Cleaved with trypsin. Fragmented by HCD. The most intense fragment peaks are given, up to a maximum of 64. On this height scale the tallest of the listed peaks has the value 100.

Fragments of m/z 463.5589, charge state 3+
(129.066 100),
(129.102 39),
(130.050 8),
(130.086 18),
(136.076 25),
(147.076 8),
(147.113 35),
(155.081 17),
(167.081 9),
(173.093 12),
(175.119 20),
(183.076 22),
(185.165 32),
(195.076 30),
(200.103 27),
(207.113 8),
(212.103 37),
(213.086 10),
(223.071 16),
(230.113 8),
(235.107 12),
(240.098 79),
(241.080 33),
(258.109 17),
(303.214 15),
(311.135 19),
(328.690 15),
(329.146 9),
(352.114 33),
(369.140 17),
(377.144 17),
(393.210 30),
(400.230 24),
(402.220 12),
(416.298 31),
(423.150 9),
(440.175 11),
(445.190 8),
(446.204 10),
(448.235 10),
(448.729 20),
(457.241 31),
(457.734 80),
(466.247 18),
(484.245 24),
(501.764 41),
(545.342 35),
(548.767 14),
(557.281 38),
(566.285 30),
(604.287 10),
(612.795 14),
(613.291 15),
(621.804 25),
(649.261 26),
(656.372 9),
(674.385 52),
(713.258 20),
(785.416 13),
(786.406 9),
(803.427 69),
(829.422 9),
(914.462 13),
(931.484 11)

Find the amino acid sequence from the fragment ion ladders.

The neutral mass of the precursor (m/z 463.5589, 3+) is 1387.655 Da.

y ions: C-terminus first, starting mass water plus a proton (19.018):
y1 147.113: +128.095 = K
y2 303.214: +156.101 = R
y3 416.298: +113.084 = L/I
y4 545.342: +129.044 = E
y5 674.385: +129.043 = E
y6 803.427: +129.042 = E
y7 931.484: +128.057 = Q
MH+ exceeds the last y ion by 457.18, corresponding to a gap, not read here

These singly charged ions give only part of the sequence: [457.18 Da]QEEELRK. L is written for L/I.

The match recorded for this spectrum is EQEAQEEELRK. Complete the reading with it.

Gap 457.18 -> EQEA (457.181)
Total: 1387.658 Da calculated, 1387.655 Da from the precursor.

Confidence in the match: 0.99
Annotated peaks: y7-NH3++ (457.734); b2-H2O+ (240.098); y6+ (803.427); y5+ (674.385); y8++ (501.764); y1-H2O+ (129.102); y9-H2O++ (557.281); y1+ (147.113); y4+ (545.342); b2-NH3+ (241.080); y7-H2O++ (457.241); y3+ (416.298); y9++ (566.285); y6-H2O++ (393.210); int AQ (200.103); y10-NH3++ (621.804); int QEA-H2O (311.135); y7++ (466.247); y1-NH3+ (130.086); b2+ (258.109); b3-H2O+ (369.140); y5-H2O++ (328.690); y2+ (303.214); y6-H2O+ (785.416); y7-NH3+ (914.462); y6++ (402.220); y7+ (931.484); b4-H2O+ (440.175); y6-NH3+ (786.406); int QEA (329.146); y5-H2O+ (656.372); a2+ (230.113)